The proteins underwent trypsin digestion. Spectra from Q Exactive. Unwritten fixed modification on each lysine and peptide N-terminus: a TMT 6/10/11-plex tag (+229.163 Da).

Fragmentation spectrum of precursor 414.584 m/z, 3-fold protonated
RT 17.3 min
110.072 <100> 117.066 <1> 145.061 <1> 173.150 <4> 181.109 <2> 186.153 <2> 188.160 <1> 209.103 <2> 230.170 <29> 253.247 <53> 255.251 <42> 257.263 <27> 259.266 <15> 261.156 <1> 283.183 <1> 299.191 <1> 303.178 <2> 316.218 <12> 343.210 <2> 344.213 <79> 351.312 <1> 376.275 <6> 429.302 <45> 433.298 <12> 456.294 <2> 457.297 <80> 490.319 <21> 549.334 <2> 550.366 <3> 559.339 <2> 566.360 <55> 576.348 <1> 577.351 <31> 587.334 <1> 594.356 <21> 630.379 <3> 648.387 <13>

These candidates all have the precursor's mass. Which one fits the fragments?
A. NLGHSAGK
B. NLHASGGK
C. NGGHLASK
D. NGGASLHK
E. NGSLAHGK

Option: B; peptide: NLHASGGK. Matched b and y ion counts: 4 for A, 8 for B, 2 for C, 2 for D and 3 for E.

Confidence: secure
Ion assignments:
y1+ +K 376.275
y2+ +G 433.298
y3+ +G 490.319
y4+ +S 577.351
y5+ +A 648.387
b1+ +N 344.213
b2+ +L 457.297
b3+ +H 594.356
y4-H2O+ 559.339
y5-H2O+ 630.379
b3-H2O+ 576.348
a1+ 316.218
a2+ 429.302
a3+ 566.360
int(SG-CO) 117.066
int(SG) 145.061
int(HA-CO) 181.109
int(HA) 209.103
immonium H 110.072
intact tag 230.170